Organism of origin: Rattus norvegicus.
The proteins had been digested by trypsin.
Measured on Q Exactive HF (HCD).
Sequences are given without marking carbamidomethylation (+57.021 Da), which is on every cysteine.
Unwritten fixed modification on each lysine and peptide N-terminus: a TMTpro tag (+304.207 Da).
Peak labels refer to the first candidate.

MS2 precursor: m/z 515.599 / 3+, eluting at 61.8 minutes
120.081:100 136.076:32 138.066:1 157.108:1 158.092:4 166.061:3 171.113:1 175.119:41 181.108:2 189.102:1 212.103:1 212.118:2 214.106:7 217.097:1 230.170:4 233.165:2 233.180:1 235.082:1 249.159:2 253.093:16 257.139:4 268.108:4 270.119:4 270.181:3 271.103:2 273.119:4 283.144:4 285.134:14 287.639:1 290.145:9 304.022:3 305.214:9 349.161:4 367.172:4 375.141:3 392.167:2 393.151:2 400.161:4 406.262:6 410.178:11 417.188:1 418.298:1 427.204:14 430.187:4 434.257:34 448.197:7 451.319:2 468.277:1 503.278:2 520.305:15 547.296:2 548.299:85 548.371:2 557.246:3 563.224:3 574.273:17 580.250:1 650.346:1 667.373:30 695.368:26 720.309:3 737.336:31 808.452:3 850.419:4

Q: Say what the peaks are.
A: {"175.119": "y(1) +R", "290.145": "y(2) +D", "427.204": "y(3) +H", "214.106": "y(3) 2+", "574.273": "y(4) +F", "287.639": "y(4) 2+", "737.336": "y(5) +Y", "850.419": "y(6) +I", "434.257": "b(1) +E", "548.299": "b(2) +N", "695.368": "b(3) +F", "808.452": "b(4) +I", "157.108": "y(1)-H2O", "158.092": "y(1)-NH3", "273.119": "y(2)-NH3", "410.178": "y(3)-NH3", "557.246": "y(4)-NH3", "720.309": "y(5)-NH3", "406.262": "a(1)", "520.305": "a(2)", "667.373": "a(3)", "253.093": "HD internal", "257.139": "FH-CO internal", "285.134": "FH internal", "400.161": "FHD internal", "448.197": "YFH internal", "563.224": "YFHD internal", "120.081": "immonium F", "136.076": "immonium Y", "305.214": "intact tag"}

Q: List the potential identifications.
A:
1. ENFIYFHDR (99%)

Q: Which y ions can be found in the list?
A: y1, y2, y3, y4, y5 and y6.

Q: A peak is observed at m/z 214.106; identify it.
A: The peak at m/z 214.106 belongs to y(3) 2+, i.e. the last 3 residues (HDR), charge 2+.